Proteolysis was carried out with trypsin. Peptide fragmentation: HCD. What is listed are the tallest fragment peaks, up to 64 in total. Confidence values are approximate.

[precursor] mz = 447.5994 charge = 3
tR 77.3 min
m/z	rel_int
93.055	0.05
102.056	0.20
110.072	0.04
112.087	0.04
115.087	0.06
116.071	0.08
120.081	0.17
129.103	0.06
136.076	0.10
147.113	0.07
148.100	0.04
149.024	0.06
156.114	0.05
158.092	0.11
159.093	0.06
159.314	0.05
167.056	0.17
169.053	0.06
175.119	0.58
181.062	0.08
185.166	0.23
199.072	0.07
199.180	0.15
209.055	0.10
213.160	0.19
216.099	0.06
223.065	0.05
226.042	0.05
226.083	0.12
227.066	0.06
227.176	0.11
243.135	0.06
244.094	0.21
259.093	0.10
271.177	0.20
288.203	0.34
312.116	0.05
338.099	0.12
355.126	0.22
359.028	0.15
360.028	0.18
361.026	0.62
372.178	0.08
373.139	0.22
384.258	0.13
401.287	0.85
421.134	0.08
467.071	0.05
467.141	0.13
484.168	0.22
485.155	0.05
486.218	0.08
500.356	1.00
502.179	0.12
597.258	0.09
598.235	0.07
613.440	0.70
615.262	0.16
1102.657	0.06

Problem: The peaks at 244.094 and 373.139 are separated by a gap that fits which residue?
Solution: The two peaks differ by 129.045; this matches glutamate (E), residue mass 129.043.

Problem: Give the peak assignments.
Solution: 175.119 (y1+) | 288.203 (y2+) | 401.287 (y3+) | 500.356 (y4+) | 613.440 (y5+) | 244.094 (b2+) | 373.139 (b3+) | 502.179 (b4+) | 615.262 (b5+) | 158.092 (y1-NH3+) | 271.177 (y2-NH3+) | 384.258 (y3-NH3+) | 226.083 (b2-H2O+) | 227.066 (b2-NH3+) | 355.126 (b3-H2O+) | 484.168 (b4-H2O+) | 485.155 (b4-NH3+) | 597.258 (b5-H2O+) | 598.235 (b5-NH3+) | 102.056 (a1+) | 216.099 (a2+) | 185.166 (int LV-CO) | 199.180 (int LL-CO) | 213.160 (int LV) | 227.176 (int LL) | 243.135 (int EL) | 259.093 (int EE) | 372.178 (int EEL) | 486.218 (int NEEL) | 112.087 (imm. R-NH3)

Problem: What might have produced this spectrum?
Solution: ENEELLLVLLR
Certainty: 99%

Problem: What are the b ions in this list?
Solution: b2, b3, b4 and b5.

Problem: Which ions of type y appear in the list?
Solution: y1, y2, y3, y4 and y5.

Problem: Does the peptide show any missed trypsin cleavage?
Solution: Missed cleavages: none.